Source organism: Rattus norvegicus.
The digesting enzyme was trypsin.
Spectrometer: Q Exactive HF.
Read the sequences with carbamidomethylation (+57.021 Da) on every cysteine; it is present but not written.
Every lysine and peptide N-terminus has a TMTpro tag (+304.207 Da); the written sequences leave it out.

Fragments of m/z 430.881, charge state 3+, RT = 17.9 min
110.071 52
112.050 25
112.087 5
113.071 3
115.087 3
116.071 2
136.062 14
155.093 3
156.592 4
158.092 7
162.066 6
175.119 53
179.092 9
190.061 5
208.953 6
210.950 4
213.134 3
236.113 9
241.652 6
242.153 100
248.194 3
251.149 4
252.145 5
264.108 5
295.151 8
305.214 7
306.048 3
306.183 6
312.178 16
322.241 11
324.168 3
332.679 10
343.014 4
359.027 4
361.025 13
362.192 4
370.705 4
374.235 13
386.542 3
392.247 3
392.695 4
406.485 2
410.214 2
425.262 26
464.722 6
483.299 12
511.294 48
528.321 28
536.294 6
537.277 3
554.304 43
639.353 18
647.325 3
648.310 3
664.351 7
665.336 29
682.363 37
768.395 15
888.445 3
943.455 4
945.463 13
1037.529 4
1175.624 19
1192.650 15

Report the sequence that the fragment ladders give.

The precursor appears at m/z 430.881 with charge 3+; its neutral mass is 1289.621 Da.

y series | from C-terminus | start H2O + H+ (19.018):
y1 175.119: +156.101 = R
y2 312.178: +137.059 = H
y3 425.262: +113.084 = L/I
y4 554.304: +129.042 = E
y5 682.363: +128.059 = Q
What is left from the last y ion to MH+: 608.27 = an unread stretch

Together the steps give <gap 608.27>QELHR, with each open stretch written as its mass. L = Leu or Ile.

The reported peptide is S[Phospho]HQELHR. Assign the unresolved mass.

[TMTpro]-S[Phospho]H weighs 608.264, for the gap of 608.27.
Peptide mass: 1289.620 Da (calculated).

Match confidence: very high, 99%
Fragment matches: 110.071 [Imm-H], 112.087 [Imm-R-NH3], 156.592 [y2++], 158.092 [y1-NH3], 175.119 [y1], 213.134 [y3++], 251.149 [int LH], 295.151 [y2-NH3], 305.214 [tag ion], 312.178 [y2], 332.679 [y5-H2O++], 410.214 [y6++], 425.262 [y3], 511.294 [b2-H3PO4], 536.294 [y4-H2O], 537.277 [y4-NH3], 554.304 [y4], 639.353 [b3-H3PO4], 664.351 [y5-H2O], 665.336 [y5-NH3], 682.363 [y5], 768.395 [b4-H3PO4]